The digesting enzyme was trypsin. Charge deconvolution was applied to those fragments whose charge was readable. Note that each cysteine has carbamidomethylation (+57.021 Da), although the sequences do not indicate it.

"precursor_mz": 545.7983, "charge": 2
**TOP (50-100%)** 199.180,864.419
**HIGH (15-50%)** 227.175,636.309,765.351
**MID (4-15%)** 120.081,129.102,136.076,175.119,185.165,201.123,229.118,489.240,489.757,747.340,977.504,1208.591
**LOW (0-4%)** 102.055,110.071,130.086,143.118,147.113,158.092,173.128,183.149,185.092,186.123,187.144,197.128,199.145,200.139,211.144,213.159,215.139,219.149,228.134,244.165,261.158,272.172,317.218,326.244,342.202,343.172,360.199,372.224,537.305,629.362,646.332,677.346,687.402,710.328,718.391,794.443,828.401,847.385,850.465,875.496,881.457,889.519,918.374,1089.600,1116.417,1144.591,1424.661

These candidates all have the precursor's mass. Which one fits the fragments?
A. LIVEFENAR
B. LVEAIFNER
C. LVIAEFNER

A (LIVEFENAR). A count of matched b and y ions gives 9 for A, 4 for B and 5 for C.

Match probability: 99%
Fragment matches: y1+ (175.119), y3+ (360.199), y4+ (489.240), y5+ (636.309), y6+ (765.351), y7+ (864.419), y8+ (977.504), b2+ (227.175), b3+ (326.244), y1-NH3+ (158.092), y3-NH3+ (343.172), y6-H2O+ (747.340), a2+ (199.180), int. IV-CO (185.165), int. VE-CO (201.123), int. IV (213.159), int. VE (229.118), int. IVE (342.202), immonium E (102.055), immonium F (120.081)